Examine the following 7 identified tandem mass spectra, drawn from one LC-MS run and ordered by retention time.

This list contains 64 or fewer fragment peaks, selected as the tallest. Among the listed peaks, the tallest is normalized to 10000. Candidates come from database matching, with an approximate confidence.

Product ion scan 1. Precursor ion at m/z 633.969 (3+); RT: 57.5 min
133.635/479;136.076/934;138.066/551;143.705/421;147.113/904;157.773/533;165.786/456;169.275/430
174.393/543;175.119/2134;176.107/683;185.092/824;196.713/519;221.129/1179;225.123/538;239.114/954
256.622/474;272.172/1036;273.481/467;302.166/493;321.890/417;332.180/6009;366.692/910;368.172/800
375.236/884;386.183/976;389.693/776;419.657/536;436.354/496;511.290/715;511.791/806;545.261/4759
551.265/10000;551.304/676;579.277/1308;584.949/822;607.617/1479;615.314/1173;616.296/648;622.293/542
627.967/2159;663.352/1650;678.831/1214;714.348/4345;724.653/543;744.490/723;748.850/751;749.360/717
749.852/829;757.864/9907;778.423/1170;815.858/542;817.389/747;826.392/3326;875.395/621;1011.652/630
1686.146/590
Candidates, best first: {"FTHSASLTYNN(+0.98)GSTSRR": 0.90}
Cleavages seen: 8 of 16
Neutral mass: 1898.885 Da
What each peak is:
y1 +R: 175.119
y6: 663.352
y6++: 332.180
y7++ +N(+0.98): 389.693
y12++: 678.831
y13++ +A: 714.348
y14++ +S: 757.864
y15++ +H: 826.392
y15+++: 551.265
y16+++ +T: 584.949
b3 +FTH: 386.183
y8-NH3: 875.395
y15-H2O++: 817.389
b3-H2O: 368.172
a2: 221.129
p-H2O+++: 627.967
int. TH: 239.114
immonium Y: 136.076

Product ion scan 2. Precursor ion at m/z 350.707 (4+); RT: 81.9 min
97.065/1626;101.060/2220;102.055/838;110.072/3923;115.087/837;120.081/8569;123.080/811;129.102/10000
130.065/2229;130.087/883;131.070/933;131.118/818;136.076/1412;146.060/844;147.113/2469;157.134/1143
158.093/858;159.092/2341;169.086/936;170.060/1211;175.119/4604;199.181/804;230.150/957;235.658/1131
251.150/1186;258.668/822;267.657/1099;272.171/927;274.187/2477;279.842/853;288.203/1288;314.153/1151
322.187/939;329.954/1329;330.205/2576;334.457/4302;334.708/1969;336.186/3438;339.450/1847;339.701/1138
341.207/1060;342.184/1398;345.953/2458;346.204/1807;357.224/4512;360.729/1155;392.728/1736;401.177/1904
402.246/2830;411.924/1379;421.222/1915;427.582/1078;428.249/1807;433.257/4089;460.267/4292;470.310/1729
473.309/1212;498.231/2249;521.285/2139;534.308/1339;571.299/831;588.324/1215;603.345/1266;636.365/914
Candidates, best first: {"TKKWALHIM(+15.99)VR with an M+1 precursor": 0.99}
Cleavages seen: 9 of 10
Neutral mass: 1398.799 Da (M+1 peak)
What each peak is:
y1 +R: 175.119
y2 +V: 274.187
y3 +M(+15.99): 421.222
y4 +I: 534.308
y4++: 267.657
y5++ +H: 336.186
y6++ +L: 392.728
y7++ +A: 428.249
y8++ +W: 521.285
b2 +TK: 230.150
b7++: 433.257
y1-NH3: 158.093
y3-CH4SO: 357.224
y4-CH4SO: 470.310
y4-CH4SO++: 235.658
y6-CH4SO++: 360.729
p-CH4SO++++: 334.457
p-H2O++++: 345.953
p-NH3++++: 346.204
int. ALH: 322.187
immonium H: 110.072
immonium W: 159.092
p-CH4SO++++ isotope: 334.708

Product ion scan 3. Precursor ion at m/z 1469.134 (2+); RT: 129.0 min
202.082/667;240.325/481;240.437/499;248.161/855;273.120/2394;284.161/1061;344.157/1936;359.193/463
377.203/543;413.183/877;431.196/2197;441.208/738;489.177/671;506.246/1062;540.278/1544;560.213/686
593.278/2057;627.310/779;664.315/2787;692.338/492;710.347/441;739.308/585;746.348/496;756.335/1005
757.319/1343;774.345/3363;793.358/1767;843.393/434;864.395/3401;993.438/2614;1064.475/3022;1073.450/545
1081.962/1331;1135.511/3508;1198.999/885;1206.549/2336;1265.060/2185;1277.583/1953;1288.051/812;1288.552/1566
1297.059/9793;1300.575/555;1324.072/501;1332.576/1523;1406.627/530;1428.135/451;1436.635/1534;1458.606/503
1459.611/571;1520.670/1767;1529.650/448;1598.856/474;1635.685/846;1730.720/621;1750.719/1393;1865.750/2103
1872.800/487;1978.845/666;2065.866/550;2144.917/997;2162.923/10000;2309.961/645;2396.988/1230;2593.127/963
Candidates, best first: {"SNAAPVSM(+15.99)PSLDDDNEAAAAEAEASEETK with an M+1 precursor": 0.99}
Cleavages seen: 26 of 28
Neutral mass: 2936.253 Da (M+1 peak)
What each peak is:
y2 +TK: 248.161
y3 +E: 377.203
y4 +E: 506.246
y5 +S: 593.278
y6 +A: 664.315
y7 +E: 793.358
y8 +A: 864.395
y9 +E: 993.438
y10 +A: 1064.475
y11 +A: 1135.511
y12 +A: 1206.549
y13 +A: 1277.583
y14 +E: 1406.627
y15 +N: 1520.670
y16 +D: 1635.685
y17 +D: 1750.719
y18 +D: 1865.750
y19 +L: 1978.845
y20 +S: 2065.866
y21 +P: 2162.923
y21++: 1081.962
y22 +M(+15.99): 2309.961
y23 +S: 2396.988
y23++: 1198.999
y25 +PV: 2593.127
y25++: 1297.059
y26++ +A: 1332.576
b2 +SN: 202.082
b3 +A: 273.120
b4 +A: 344.157
b5 +P: 441.208
b6 +V: 540.278
b7 +S: 627.310
b8 +M(+15.99): 774.345
b17: 1730.720
b19 +AA: 1872.800
y3-H2O: 359.193
y21-H2O: 2144.917
y21-NH3++: 1073.450
y25-CH4SO++: 1265.060
y25-H2O++: 1288.051
y25-NH3++: 1288.552
y26-CH4SO++: 1300.575
y26-NH3++: 1324.072
b8-CH4SO: 710.347
b8-H2O: 756.335
b8-NH3: 757.319
a8: 746.348
p-CH4SO++: 1436.635
int. PVS: 284.161
int. PVSM(+15.99): 431.196

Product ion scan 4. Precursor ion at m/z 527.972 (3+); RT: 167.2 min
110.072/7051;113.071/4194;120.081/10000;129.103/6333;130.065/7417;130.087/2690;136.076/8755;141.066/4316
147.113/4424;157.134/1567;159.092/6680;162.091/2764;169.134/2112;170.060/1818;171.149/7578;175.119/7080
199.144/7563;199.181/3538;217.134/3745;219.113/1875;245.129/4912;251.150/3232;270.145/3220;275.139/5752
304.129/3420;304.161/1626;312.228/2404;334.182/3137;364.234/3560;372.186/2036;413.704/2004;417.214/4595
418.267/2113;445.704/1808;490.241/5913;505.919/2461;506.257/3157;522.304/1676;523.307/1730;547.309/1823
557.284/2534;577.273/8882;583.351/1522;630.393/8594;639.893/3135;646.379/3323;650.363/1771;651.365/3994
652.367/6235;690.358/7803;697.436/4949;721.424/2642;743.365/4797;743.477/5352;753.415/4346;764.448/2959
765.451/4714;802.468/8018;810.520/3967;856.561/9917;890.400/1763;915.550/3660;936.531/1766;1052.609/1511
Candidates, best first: {"(+26.02)-GGYILHIGVVEGTLK": 0.85, "something else": 0.15}
Cleavages seen: 10 of 14
Neutral mass: 1580.894 Da
What each peak is:
y1 +K: 147.113
y4 +GTL: 418.267
y5 +E: 547.309
y6 +V: 646.379
y8 +GV: 802.468
y9 +I: 915.550
y10 +H: 1052.609
y11++ +L: 583.351
y12++ +I: 639.893
y13++ +Y: 721.424
b2 +(+26.02)-GG: 141.066
b3 +Y: 304.129
b4 +I: 417.214
b6++ +LH: 334.182
b9 +IGV: 936.531
y1-H2O: 129.103
y1-NH3: 130.087
a2: 113.071
int. ILH: 364.234
immonium H: 110.072
immonium Y: 136.076

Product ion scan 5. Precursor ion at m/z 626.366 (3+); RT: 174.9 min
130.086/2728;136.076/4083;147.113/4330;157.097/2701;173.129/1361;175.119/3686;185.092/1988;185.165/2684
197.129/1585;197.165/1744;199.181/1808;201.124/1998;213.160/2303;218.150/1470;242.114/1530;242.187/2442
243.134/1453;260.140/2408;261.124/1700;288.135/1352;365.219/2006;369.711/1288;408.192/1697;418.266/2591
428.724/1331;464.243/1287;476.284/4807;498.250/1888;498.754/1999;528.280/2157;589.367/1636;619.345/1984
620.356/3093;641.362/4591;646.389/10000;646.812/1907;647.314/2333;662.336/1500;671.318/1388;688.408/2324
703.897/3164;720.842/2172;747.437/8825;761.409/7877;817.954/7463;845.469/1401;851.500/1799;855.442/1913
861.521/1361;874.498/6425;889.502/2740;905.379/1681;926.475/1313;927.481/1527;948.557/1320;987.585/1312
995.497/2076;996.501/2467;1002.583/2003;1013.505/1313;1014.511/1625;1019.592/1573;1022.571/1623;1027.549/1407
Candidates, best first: {"KLIDYLQLKVEDLSAK with an M+1 precursor": 0.99}
Cleavages seen: 9 of 15
Neutral mass: 1876.076 Da (M+1 peak)
What each peak is:
y1 +K: 147.113
y2 +A: 218.150
y4 +LS: 418.266
y6 +ED: 662.336
y7 +V: 761.409
y8 +K: 889.502
y9 +L: 1002.583
y12++ +YLQ: 703.897
y14++ +ID: 817.954
b2 +KL: 242.187
b7: 874.498
b8 +L: 987.585
y1-NH3: 130.086
y2-NH3: 201.124
p-NH3+++: 620.356
immonium Y: 136.076

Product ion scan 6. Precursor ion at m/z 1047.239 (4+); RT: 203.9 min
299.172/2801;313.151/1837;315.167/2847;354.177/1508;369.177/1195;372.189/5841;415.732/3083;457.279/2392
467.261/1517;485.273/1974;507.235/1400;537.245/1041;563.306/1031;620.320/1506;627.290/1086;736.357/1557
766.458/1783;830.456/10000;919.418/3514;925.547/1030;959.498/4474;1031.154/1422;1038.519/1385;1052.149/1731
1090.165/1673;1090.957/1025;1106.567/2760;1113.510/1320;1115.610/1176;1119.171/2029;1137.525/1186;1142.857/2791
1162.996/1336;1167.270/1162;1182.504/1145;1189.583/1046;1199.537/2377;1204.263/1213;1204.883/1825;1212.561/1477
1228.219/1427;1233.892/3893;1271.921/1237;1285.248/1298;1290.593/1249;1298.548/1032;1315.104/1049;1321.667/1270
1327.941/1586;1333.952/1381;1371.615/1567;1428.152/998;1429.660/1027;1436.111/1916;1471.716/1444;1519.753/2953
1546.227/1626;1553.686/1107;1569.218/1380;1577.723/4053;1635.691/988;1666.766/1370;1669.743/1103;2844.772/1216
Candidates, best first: {"SVQGISWASNPSDLNYSHQLHC(+125.05)DPTNTFEPLIM(+15.99)NAR with an M+2 precursor": 0.85, "something else": 0.15}
Cleavages seen: 16 of 35
Neutral mass: 4184.927 Da (M+2 peak)
What each peak is:
y4: 507.235
y5 +I: 620.320
y7 +PL: 830.456
y7++: 415.732
y8 +E: 959.498
y9 +F: 1106.567
y11 +NT: 1321.667
y13 +PT: 1519.753
y22++: 1371.615
y26++: 1577.723
y26+++: 1052.149
y27+++ +N: 1090.165
y28+++ +S: 1119.171
y29+++ +A: 1142.857
y30+++ +W: 1204.883
y31+++ +S: 1233.892
y33+++ +GI: 1290.593
b3 +SVQ: 315.167
b4 +G: 372.189
b5 +I: 485.273
y7-CH4SO: 766.458
y26-NH3++: 1569.218
y28-NH3++: 1669.743
b4-H2O: 354.177
b5-H2O: 467.261
a5: 457.279
int. QGI: 299.172
int. PTN: 313.151

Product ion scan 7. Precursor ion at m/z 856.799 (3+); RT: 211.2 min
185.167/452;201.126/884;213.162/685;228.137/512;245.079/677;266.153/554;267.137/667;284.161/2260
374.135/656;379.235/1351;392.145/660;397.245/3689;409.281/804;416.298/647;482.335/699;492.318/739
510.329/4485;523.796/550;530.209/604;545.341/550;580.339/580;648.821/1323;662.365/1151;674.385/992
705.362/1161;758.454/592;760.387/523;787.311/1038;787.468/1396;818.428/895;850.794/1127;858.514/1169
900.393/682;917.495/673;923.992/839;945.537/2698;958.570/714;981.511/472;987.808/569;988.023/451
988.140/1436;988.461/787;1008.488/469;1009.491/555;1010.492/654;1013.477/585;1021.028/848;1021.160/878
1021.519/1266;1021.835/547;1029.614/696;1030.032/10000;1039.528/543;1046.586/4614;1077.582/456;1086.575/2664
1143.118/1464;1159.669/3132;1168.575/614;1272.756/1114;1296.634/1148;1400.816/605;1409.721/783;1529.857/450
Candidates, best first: {"(+26.02)-EKLLPDTTDEQLLTSALEEKLR": 0.90}
Cleavages seen: 15 of 21
Neutral mass: 2567.375 Da
What each peak is:
y3 +KLR: 416.298
y4 +E: 545.341
y5 +E: 674.385
y6 +L: 787.468
y8 +SA: 945.537
y9 +T: 1046.586
y9++: 523.796
y10 +L: 1159.669
y10++: 580.339
y11 +L: 1272.756
y12 +Q: 1400.816
y13 +E: 1529.857
y16++ +TTD: 923.992
y17++ +D: 981.511
y18++ +P: 1030.032
y19++ +L: 1086.575
y20++ +L: 1143.118
b2 +(+26.02)-EK: 284.161
b3 +L: 397.245
b4 +L: 510.329
b9: 1039.528
b10 +E: 1168.575
b11 +Q: 1296.634
b11++: 648.821
b12 +L: 1409.721
b12++: 705.362
y18-H2O++: 1021.028
b2-H2O: 266.153
b2-NH3: 267.137
b3-H2O: 379.235
b4-H2O: 492.318
b9-H2O: 1021.519
a4: 482.335
p-H2O+++: 850.794
int. DE: 245.079
int. PDTTD: 530.209

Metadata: Species sampled: Drosophila melanogaster. Experimental condition: strain: S2R+; material: cells; genotype: control knockdown (lacZ dsRNA). Proteolytic enzyme: trypsin. Data were collected with HCD fragmentation on Q Exactive Plus.